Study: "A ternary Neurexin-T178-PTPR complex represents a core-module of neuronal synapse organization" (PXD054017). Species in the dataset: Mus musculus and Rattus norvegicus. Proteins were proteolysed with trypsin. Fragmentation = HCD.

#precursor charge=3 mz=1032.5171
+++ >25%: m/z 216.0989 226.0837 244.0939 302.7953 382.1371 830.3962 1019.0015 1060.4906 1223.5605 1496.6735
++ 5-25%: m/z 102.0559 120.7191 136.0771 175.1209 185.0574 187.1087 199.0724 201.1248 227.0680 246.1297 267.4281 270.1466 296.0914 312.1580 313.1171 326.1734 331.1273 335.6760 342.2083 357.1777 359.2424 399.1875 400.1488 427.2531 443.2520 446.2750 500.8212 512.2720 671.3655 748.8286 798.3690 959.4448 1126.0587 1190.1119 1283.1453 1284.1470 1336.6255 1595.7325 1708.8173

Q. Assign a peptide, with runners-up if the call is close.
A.
#1 NESSLSVETLLDVLVC(+57.02)LYTEC(+57.02)SHSALR | 90%

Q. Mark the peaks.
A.
102.0559 → E immonium
136.0771 → Y immonium
175.1209 → y1+
187.1087 → internal SV
201.1248 → internal SL
216.0989 → a2+
226.0837 → b2-H2O+
227.0680 → b2-NH3+
244.0939 → b2+
313.1171 → b3-H2O+
331.1273 → b3+
342.2083 → y3-NH3+
359.2424 → y3+
400.1488 → b4-H2O+
443.2520 → internal VETL
446.2750 → y4+
748.8286 → y12++
798.3690 → y13++
830.3962 → y7+
959.4448 → y8+
1060.4906 → y9+
1190.1119 → y20++
1223.5605 → y10+
1283.1453 → y22++
1336.6255 → y11+
1496.6735 → y12+
1595.7325 → y13+
1708.8173 → y14+

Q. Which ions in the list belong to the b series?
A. b2 and b3.

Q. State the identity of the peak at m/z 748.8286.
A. What appears at m/z 748.8286 is y12++, namely the last 12 residues (CLYTECSHSALR), charge 2+.